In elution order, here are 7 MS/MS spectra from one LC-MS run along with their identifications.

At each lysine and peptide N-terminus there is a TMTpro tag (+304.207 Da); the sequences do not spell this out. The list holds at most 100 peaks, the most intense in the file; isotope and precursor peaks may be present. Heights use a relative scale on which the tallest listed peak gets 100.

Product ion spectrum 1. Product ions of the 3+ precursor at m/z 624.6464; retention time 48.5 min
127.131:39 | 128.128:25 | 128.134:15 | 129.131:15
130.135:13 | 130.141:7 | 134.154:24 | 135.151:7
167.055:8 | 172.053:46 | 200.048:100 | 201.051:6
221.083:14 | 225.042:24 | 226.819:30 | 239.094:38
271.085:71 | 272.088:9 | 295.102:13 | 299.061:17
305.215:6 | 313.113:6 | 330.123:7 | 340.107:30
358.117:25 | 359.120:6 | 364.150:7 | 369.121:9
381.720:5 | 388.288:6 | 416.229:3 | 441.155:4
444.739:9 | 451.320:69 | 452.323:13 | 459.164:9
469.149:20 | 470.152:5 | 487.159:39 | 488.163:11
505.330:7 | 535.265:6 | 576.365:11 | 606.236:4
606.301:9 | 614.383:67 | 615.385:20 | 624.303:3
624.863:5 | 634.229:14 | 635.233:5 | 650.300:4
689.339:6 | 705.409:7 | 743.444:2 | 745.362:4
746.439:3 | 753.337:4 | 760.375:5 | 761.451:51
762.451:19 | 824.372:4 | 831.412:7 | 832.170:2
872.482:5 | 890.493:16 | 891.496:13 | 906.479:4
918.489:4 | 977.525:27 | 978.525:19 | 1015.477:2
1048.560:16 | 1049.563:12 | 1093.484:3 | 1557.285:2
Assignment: TVAEGSGAAAM(+15.99)AAAMSR (confidence 90%)
Calculated mass: 1870.9202 Da | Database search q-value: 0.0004 | Taxon: Bdellovibrio bacteriovorus
Labelled peaks: reporter ion at 127.13, reporter ion at 128.13, reporter ion at 128.13, reporter ion at 129.13, reporter ion at 130.14, reporter ion at 130.14, reporter ion at 134.15, reporter ion at 135.15, intact tag at 305.22, b2+ at 505.33, y5+ at 535.27, b3+ at 576.37, y6+ at 606.30, y7-CH4SO+ at 689.34, b4+ at 705.41, y7+ at 753.34, y8-CH4SO+ at 760.38, y8+ at 824.37, y9-CH4SO+ at 831.41, b7+ at 906.48, b8+ at 977.53, b8+ 13C at 978.53, b9+ at 1048.56, b9+ 13C at 1049.56, y12-NH3+ at 1093.48

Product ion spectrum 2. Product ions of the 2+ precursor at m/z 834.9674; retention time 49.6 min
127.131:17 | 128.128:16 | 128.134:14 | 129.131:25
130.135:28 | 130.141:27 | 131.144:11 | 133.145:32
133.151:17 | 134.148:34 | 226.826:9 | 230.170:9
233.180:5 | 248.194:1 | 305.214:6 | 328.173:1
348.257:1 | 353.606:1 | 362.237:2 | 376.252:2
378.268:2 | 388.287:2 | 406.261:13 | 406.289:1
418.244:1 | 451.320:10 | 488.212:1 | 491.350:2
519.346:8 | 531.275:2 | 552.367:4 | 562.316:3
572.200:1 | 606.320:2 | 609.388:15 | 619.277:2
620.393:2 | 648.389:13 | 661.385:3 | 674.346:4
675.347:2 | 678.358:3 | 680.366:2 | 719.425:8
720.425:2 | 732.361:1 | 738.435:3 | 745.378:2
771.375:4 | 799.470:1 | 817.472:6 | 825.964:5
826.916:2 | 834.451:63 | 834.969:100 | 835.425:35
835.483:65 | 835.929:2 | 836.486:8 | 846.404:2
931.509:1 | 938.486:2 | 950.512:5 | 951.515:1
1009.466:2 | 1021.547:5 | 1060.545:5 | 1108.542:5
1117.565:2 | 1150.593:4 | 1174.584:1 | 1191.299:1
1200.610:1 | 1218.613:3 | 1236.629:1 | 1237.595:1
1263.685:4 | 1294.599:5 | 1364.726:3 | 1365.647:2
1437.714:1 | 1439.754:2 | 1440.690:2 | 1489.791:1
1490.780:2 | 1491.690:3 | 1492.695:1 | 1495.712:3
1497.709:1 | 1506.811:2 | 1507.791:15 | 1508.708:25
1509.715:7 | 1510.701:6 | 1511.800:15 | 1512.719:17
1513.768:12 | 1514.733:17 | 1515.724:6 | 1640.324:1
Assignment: TLEADPEGTK (confidence 99%)
Calculated mass: 1667.9227 Da | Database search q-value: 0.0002 | Taxon: Bdellovibrio bacteriovorus
Labelled peaks: reporter ion at 127.13, reporter ion at 128.13, reporter ion at 128.13, reporter ion at 129.13, reporter ion at 130.14, reporter ion at 130.14, reporter ion at 131.14, reporter ion at 133.15, reporter ion at 133.15, reporter ion at 134.15, intact tag at 305.21, a1+ at 378.27, b1+ at 406.26, y5++ at 418.24, y1+ at 451.32, a2+ at 491.35, b2+ at 519.35, y2+ at 552.37, y3+ at 609.39, a3+ at 620.39, b3+ at 648.39, b4+ at 719.43, y4-H2O+ at 720.43, y4+ at 738.44, y5-H2O+ at 817.47, p-H2O++ at 825.96, p++ at 834.97, b6+ at 931.51, y6+ at 950.51, y6+ 13C at 951.52, y7+ at 1021.55, b7+ at 1060.55, b8+ at 1117.57, y8+ at 1150.59, b9-H2O+ at 1200.61, b9+ at 1218.61, y9+ at 1263.69
Probable second peptide in the scan: AGEVYNLGGNSER/2 at m/z 835.43, with b3+ at 562.32, y6+ at 619.28, b4+ at 661.39, y7+ at 732.36, y8+ at 846.40, b6+ at 938.49, y9+ at 1009.47, y10+ at 1108.54, y12+ at 1294.60

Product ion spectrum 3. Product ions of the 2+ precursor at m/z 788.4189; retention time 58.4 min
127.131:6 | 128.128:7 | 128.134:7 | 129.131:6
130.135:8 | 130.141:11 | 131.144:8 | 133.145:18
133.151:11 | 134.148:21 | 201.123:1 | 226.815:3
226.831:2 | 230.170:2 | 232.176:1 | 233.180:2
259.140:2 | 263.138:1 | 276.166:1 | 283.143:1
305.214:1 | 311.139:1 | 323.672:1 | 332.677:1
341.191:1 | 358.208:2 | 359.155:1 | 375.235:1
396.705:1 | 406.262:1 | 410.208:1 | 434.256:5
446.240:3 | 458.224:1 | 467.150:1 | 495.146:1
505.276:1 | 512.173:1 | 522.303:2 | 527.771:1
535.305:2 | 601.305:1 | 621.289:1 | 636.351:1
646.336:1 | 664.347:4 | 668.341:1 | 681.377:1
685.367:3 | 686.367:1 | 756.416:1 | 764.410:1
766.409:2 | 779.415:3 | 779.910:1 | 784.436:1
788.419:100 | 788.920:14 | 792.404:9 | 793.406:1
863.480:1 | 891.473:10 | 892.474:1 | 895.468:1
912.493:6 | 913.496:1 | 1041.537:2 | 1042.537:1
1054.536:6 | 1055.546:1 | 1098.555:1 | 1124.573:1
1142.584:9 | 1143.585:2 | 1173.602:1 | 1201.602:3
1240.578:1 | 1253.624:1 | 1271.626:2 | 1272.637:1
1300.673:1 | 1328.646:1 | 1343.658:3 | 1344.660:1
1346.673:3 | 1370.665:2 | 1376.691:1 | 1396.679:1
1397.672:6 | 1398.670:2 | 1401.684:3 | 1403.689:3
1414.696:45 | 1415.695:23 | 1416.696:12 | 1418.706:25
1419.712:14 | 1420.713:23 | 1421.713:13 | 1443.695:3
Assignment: ETEQVYFVTR (confidence 99%)
Calculated mass: 1574.8265 Da | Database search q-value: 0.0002 | Taxon: Bdellovibrio bacteriovorus
Labelled peaks: reporter ion at 127.13, reporter ion at 128.13, reporter ion at 128.13, reporter ion at 129.13, reporter ion at 130.14, reporter ion at 130.14, reporter ion at 131.14, reporter ion at 133.15, reporter ion at 133.15, reporter ion at 134.15, y2-NH3+ at 259.14, y2+ at 276.17, intact tag at 305.21, y3-NH3+ at 358.21, int. TEQ at 359.16, y3+ at 375.24, a1+ at 406.26, int. VYF at 410.21, b1+ at 434.26, int. TEQV at 458.22, y4-NH3+ at 505.28, y4+ at 522.30, b2+ at 535.31, a3+ at 636.35, b3-H2O+ at 646.34, b3+ at 664.35, y5-NH3+ at 668.34, y5+ at 685.37, y5+ 13C at 686.37, a4+ at 764.41, p-H2O++ at 779.42, p-H2O++ 13C at 779.91, y6+ at 784.44, p++ at 788.42, p++ 13C at 788.92, b4+ at 792.40, b4+ 13C at 793.41, a5+ at 863.48, b5+ at 891.47, b5+ 13C at 892.47, y7-NH3+ at 895.47, y7+ at 912.49, y7+ 13C at 913.50, y8+ at 1041.54, y8+ 13C at 1042.54, b6+ at 1054.54, b6+ 13C at 1055.55, y9-H2O+ at 1124.57, y9+ at 1142.58, y9+ 13C at 1143.59, a7+ at 1173.60, b7+ at 1201.60, b8+ at 1300.67

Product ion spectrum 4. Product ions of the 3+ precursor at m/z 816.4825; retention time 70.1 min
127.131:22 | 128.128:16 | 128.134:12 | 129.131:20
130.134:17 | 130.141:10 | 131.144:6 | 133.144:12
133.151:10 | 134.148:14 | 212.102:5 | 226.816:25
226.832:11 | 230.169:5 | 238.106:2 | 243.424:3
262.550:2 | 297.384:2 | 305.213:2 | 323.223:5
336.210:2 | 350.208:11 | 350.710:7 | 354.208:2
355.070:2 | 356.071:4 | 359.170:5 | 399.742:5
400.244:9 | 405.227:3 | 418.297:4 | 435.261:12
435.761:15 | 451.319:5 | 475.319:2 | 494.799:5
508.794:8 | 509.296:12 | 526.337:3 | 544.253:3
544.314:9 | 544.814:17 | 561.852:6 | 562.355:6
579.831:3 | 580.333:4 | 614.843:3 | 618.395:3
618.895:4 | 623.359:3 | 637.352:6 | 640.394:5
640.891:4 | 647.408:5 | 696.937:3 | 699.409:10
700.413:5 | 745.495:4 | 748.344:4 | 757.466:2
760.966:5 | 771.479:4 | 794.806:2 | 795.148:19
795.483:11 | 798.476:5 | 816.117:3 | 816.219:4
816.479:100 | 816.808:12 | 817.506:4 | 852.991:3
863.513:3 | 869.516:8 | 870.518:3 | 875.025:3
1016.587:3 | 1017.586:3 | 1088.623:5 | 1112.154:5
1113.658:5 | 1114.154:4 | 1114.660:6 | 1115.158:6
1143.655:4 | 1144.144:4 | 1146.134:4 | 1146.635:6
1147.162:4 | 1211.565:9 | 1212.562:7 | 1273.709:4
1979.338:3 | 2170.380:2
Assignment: LLDKSNLQLDM(+15.99)TK (confidence 90%)
Calculated mass: 2446.4287 Da | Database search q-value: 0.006 | Taxon: Bdellovibrio bacteriovorus
Labelled peaks: reporter ion at 127.13, reporter ion at 128.13, reporter ion at 128.13, reporter ion at 129.13, reporter ion at 130.13, reporter ion at 130.14, reporter ion at 131.14, reporter ion at 133.14, reporter ion at 133.15, reporter ion at 134.15, intact tag at 305.21, y3++ at 350.21, y3++ 13C at 350.71, b1+ at 418.30, y1+ at 451.32, b6++ at 640.39, b6++ 13C at 640.89, b7++ at 696.94, y3+ at 699.41, y3+ 13C at 700.41, b8++ at 760.97, p-CH4SO+++ at 795.15, p-CH4SO+++ 13C at 795.48, p+++ at 816.48, p+++ 13C at 816.81, y5-CH4SO+ at 863.51, b10++ at 875.03

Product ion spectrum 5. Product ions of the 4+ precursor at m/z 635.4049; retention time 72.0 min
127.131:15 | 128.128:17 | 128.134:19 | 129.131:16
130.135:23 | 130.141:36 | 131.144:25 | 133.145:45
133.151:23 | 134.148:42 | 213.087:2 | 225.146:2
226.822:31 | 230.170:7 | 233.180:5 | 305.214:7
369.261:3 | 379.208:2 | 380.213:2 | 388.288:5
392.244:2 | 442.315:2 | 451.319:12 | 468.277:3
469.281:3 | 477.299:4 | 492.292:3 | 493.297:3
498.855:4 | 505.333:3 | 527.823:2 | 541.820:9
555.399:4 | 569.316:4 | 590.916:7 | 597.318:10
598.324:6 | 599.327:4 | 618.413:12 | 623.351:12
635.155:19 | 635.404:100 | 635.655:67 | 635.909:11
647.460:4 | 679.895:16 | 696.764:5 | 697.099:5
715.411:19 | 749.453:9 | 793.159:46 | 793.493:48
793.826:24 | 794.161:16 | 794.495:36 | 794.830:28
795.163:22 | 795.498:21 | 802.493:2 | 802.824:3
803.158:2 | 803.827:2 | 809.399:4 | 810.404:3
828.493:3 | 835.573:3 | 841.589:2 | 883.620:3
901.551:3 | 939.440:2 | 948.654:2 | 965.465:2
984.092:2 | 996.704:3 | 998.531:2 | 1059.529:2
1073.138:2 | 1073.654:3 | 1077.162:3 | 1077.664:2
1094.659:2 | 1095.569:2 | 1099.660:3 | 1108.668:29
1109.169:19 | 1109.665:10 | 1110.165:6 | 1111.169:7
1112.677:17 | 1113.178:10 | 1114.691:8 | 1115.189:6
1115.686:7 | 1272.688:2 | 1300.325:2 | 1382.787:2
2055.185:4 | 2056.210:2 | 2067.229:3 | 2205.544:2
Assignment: KSEEYLAILKK (confidence 99%)
Calculated mass: 2537.5939 Da | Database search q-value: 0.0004 | Taxon: Bdellovibrio bacteriovorus
Labelled peaks: reporter ion at 127.13, reporter ion at 128.13, reporter ion at 128.13, reporter ion at 129.13, reporter ion at 130.14, reporter ion at 130.14, reporter ion at 131.14, reporter ion at 133.15, reporter ion at 133.15, reporter ion at 134.15, intact tag at 305.21, b1++ at 369.26, y2++ at 442.32, y1+ at 451.32, b3++ at 477.30, y3++ at 498.86, b4++ at 541.82, y4++ at 555.40, y5++ at 590.92, b5++ at 623.35, p++++ at 635.40, p++++ 13C at 635.66, p++++ 13C2 at 635.91, y6++ at 647.46, b6++ at 679.90, b10+++ at 696.76, b10+++ 13C at 697.10, b7++ at 715.41, b9++ at 828.49, y2+ at 883.62, y10++ at 901.55, y3+ at 996.70

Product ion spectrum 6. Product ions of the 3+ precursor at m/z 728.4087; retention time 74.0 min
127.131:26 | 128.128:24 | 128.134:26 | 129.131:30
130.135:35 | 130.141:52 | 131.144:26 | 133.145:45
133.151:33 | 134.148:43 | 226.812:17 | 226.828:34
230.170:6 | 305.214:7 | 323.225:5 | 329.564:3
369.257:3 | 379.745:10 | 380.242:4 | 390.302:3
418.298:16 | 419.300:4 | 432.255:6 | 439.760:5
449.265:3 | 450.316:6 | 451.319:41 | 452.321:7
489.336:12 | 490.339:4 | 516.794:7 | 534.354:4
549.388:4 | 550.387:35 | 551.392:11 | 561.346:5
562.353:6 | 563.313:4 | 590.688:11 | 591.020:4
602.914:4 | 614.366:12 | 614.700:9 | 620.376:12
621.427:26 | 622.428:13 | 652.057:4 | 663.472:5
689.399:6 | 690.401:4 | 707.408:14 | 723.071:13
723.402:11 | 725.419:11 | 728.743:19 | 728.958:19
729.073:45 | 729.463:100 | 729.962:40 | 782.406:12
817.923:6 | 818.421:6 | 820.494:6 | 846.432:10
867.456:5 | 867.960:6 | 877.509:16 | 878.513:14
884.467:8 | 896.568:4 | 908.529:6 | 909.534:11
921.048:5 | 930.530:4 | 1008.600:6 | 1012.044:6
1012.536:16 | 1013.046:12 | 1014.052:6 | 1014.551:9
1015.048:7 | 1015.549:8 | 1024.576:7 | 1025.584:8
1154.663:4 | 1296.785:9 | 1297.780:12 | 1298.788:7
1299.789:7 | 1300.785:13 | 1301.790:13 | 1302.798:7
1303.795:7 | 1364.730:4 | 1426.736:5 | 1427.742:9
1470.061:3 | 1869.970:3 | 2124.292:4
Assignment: LAMSLGFQTGDHAVK (confidence 99%)
Calculated mass: 2182.2066 Da | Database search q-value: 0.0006 | Taxon: Bdellovibrio bacteriovorus
Labelled peaks: reporter ion at 127.13, reporter ion at 128.13, reporter ion at 128.13, reporter ion at 129.13, reporter ion at 130.14, reporter ion at 130.14, reporter ion at 131.14, reporter ion at 133.15, reporter ion at 133.15, reporter ion at 134.15, intact tag at 305.21, y4++ at 379.75, a1+ at 390.30, b1+ at 418.30, b1+ 13C at 419.30, y1+ at 451.32, y1+ 13C at 452.32, b2+ at 489.34, b2+ 13C at 490.34, y2+ at 550.39, y2+ 13C at 551.39, b3+ at 620.38, y3+ at 621.43, y3+ 13C at 622.43, b4-H2O+ at 689.40, b4-H2O+ 13C at 690.40, b4+ at 707.41, b5+ at 820.49, b6+ at 877.51, b6+ 13C at 878.51, y6+ at 930.53, y7-NH3+ at 1014.55, y7-NH3+ 13C at 1015.55, b7+ at 1024.58, b7+ 13C at 1025.58

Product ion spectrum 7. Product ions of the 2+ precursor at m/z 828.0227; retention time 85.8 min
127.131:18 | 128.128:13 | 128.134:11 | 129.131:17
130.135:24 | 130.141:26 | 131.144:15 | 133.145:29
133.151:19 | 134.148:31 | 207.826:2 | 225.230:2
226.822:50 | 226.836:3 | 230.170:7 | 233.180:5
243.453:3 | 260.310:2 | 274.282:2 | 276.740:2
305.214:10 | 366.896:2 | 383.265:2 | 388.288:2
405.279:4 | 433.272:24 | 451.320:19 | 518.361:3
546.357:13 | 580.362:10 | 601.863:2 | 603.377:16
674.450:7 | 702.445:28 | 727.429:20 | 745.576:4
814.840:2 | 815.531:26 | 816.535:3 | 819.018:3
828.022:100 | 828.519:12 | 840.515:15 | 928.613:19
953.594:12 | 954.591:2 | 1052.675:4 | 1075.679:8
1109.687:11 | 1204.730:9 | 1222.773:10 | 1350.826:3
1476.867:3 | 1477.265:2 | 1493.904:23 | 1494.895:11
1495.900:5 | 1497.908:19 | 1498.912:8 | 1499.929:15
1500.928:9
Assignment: QLGVILFEK (confidence 99%)
Calculated mass: 1654.0315 Da | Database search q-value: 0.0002 | Taxon: Bdellovibrio bacteriovorus
Labelled peaks: reporter ion at 127.13, reporter ion at 128.13, reporter ion at 128.13, reporter ion at 129.13, reporter ion at 130.14, reporter ion at 130.14, reporter ion at 131.14, reporter ion at 133.15, reporter ion at 133.15, reporter ion at 134.15, intact tag at 305.21, int. LGVI at 383.27, a1+ at 405.28, b1+ at 433.27, y1+ at 451.32, a2+ at 518.36, b2+ at 546.36, y2+ at 580.36, b3+ at 603.38, a4+ at 674.45, b4+ at 702.45, y3+ at 727.43, b5+ at 815.53, b5+ 13C at 816.54, p-H2O++ at 819.02, p++ at 828.02, p++ 13C at 828.52, y4+ at 840.52, b6+ at 928.61, y5+ at 953.59, y5+ 13C at 954.59, y6+ at 1052.68, b7+ at 1075.68, y7+ at 1109.69, b8+ at 1204.73, y8+ at 1222.77

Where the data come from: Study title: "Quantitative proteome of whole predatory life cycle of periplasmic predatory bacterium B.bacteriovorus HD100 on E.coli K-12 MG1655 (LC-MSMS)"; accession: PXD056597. Species: Bdellovibrio bacteriovorus HD100. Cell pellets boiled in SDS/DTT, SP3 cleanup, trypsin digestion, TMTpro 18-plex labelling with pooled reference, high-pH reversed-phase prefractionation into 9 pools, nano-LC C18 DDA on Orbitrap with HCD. Experimental condition: strain: HD100 and K-12 MG1655; material: cell pellet; genotype: wild type; medium: Ca/HEPES buffer. Protein digestion was performed with trypsin. MS/MS acquired on Orbitrap Fusion Lumos.